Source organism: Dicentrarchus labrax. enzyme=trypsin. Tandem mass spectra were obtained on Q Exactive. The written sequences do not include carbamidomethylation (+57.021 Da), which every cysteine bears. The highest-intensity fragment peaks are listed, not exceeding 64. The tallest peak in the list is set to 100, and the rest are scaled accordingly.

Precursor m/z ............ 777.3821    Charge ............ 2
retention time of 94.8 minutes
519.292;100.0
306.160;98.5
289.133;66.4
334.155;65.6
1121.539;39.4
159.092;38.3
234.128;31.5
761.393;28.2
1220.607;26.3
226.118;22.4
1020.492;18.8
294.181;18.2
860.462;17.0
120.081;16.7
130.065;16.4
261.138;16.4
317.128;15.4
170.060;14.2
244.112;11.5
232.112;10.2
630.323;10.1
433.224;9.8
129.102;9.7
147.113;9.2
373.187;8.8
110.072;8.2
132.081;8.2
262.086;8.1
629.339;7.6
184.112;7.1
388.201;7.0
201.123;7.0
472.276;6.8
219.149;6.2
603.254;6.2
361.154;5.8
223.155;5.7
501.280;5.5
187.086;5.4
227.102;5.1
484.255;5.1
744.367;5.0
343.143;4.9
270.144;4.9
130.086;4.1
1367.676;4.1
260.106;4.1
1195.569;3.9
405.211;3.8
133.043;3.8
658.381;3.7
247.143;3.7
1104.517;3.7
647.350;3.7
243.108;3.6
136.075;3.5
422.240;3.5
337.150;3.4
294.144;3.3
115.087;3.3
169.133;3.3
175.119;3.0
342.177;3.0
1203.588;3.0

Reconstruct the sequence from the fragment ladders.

The precursor is at m/z 777.3821, its charge is 2+, and its neutral mass is 1552.750 Da.

From the C-terminus, the y series, with water plus one proton (19.018) as its origin:
y1 147.113: +128.095 = K
y2 294.181: +147.068 = F
y3 422.240: +128.059 = Q
y4 519.292: +97.052 = P
y5 647.350: +128.058 = Q
y6 761.393: +114.043 = N
y7 860.462: +99.069 = V
y8 1020.492: +160.030 = C(+57.02)
y9 1121.539: +101.047 = T
y10 1220.607: +99.068 = V
y11 1367.676: +147.069 = F
Remainder from the last y ion to MH+: 186.08 = W

Stepping through the b ions from the N-terminus, beginning from a proton (1.007):
b2 334.155: +333.148 = a gap, perhaps F + W
b3 433.224: +99.069 = V

Match = WFVTCVNQPQFK, mass (calc.) = 1552.750 Da.

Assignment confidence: 99%
Assigned peaks:
120.081 → imm. F
129.102 → y1-H2O
130.086 → y1-NH3
133.043 → imm. C(cam)
147.113 → y1
159.092 → imm. W
201.123 → VT internal
219.149 → FV-CO internal
226.118 → QP internal
232.112 → CV-CO internal
243.108 → NQ internal
247.143 → FV internal
260.106 → CV internal
262.086 → TC internal
294.181 → y2
306.160 → a2
334.155 → b2
342.177 → VNQ internal
343.143 → VTC-H2O internal
361.154 → VTC internal
373.187 → PQF internal
405.211 → y3-NH3
422.240 → y3
433.224 → b3
501.280 → y4-H2O
519.292 → y4
630.323 → y5-NH3
647.350 → y5
744.367 → y6-NH3
761.393 → y6
860.462 → y7
1020.492 → y8
1104.517 → y9-NH3
1121.539 → y9
1203.588 → y10-NH3
1220.607 → y10
1367.676 → y11